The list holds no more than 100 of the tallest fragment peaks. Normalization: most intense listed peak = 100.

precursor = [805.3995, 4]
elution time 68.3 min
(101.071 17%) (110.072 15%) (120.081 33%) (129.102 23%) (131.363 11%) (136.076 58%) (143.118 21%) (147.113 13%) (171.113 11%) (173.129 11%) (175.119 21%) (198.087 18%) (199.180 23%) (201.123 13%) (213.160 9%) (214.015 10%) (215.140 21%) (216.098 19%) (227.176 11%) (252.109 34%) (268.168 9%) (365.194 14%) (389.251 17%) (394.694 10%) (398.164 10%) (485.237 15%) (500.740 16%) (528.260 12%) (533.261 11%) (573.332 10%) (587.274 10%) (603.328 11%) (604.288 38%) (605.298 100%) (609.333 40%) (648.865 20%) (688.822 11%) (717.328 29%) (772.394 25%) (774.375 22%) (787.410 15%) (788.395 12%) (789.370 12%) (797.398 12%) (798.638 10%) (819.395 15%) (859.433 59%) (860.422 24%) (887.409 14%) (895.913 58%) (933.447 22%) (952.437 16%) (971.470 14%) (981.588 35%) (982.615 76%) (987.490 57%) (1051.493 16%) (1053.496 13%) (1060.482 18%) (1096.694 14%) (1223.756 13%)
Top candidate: NHLYSTFHTFQGIEDLGTGIQSYGYITR
Assignment confidence: high, 99%
Next best: none
Formula: C146H212N38O45 | Monoisotopic mass: 3217.5469 Da | Precursor mass error: +6.8 ppm | Explained intensity: 48% | Bond coverage: 13 of 27 | From protein: Probable circularly permuted 1,3-beta-glucanase YJL171C (TOH1, P46992) | Protein's organism: Saccharomyces cerevisiae | Measured neutral mass: 3217.569 Da
Matched peaks:
175.119,y1 +R
389.251,y3 +IT
609.333,y5 +GY
772.394,y6 +Y
859.433,y7 +S
987.490,y8 +Q
252.109,b2 +NH
365.194,b3 +L
528.260,b4 +Y
500.740,b8²⁺
688.822,b11²⁺ +TFQ
717.328,b12²⁺ +G
895.913,b15²⁺ +IED
485.237,y8-H2O²⁺
887.409,b15-NH3²⁺
1051.493,b19-NH3²⁺
143.118,int(GI-CO)
171.113,int(GI)
198.087,int(QS-H2O)
215.140,int(IT)
216.098,int(QS)
101.071,Imm-Q
110.072,Imm-H
120.081,Imm-F
136.076,Imm-Y

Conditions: The sample was obtained from Saccharomyces cerevisiae. Percoll-gradient purified mitochondria from YPGlyA-grown cells, guanidine lysis, acetone precipitation, tryptic digestion; Evosep One with Orbitrap Exploris 480, DDA positive mode; searches include phosphoadenosine (HKSTY) and phosphorylation variable modifications. Sample conditions: material: mitochondria; genotype: fmp40 deletion; method: Orbitrap Exploris 480, DDA positive mode. enzyme=trypsin. The data were collected using HCD fragmentation.